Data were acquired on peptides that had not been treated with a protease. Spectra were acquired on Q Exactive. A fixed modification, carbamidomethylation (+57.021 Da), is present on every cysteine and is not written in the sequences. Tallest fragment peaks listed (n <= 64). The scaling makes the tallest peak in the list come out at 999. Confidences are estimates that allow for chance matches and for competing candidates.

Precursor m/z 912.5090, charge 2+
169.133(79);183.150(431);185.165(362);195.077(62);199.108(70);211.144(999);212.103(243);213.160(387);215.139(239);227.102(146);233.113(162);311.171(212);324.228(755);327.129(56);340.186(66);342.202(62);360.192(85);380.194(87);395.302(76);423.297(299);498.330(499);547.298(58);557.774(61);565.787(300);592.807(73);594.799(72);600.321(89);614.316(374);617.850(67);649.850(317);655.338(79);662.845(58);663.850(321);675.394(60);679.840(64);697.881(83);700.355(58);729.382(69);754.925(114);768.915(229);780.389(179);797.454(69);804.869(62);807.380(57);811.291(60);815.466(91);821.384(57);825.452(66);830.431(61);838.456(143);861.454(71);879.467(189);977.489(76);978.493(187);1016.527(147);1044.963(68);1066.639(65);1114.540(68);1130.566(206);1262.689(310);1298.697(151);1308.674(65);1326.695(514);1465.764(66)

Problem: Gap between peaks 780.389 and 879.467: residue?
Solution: Difference 99.078, in line with valine (V) (residue mass 99.068).

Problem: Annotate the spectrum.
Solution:
185.165,a2
213.160,b2
311.171,int NPV
324.228,int PLI
342.202,b3
423.297,int VPLI
498.330,y5
565.787,b9++
614.316,b10++
655.338,b11-NH3++
663.850,b11++
768.915,b13++
780.389,b6
815.466,b7-CH4SO
825.452,b14++
861.454,b7-H2O
879.467,b7
1016.527,b8
1130.566,b9
1262.689,b11-CH4SO
1298.697,a11
1308.674,b11-H2O
1326.695,b11

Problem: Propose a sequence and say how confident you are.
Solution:
- VLEM(+15.99)YKVHNPVPLIVG (confident, 99%)

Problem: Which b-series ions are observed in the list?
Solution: b2, b3, b6, b7, b8, b9, b10, b11, b13 and b14.